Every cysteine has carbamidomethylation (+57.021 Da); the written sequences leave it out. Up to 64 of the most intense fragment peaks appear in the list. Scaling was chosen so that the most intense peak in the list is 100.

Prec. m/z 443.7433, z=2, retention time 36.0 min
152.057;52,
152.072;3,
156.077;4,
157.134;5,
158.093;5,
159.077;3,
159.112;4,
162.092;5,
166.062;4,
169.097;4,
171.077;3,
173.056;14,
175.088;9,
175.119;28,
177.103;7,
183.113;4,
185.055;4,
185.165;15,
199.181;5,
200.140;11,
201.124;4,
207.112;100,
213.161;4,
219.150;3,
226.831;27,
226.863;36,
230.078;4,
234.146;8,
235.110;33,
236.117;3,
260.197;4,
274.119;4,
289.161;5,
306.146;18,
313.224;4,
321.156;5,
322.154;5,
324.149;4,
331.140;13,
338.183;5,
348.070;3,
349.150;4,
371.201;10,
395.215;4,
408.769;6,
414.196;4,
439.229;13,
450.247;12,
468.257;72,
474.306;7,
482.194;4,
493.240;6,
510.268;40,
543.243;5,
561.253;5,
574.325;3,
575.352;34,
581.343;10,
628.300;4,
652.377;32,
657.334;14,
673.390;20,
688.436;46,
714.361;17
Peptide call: SFAIPHSK [good]
PTMs: none
Monoisotopic mass: 885.4709 Da
Mass error: +1.3 ppm
Matched intensity: 35%
Source protein: Multiphosphoryl transfer protein 2 (ptsA, P32670)
Residues: 745-752
Protein's organism: Escherichia coli
Precursor neutral mass: 885.472 Da
Assigned peaks:
- 207.112: a2
- 234.146: y2
- 235.110: b2
- 306.146: b3
- 322.154: int(PHS)
- 371.201: y3
- 450.247: y4-H2O
- 468.257: y4
- 581.343: y5
- 652.377: y6

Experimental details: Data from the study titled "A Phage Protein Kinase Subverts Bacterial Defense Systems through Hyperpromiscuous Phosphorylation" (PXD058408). In terms of species, the sample is from Escherichia coli. The sample: material: cells. Digestion protease: trypsin. Fragmentation mode: HCD.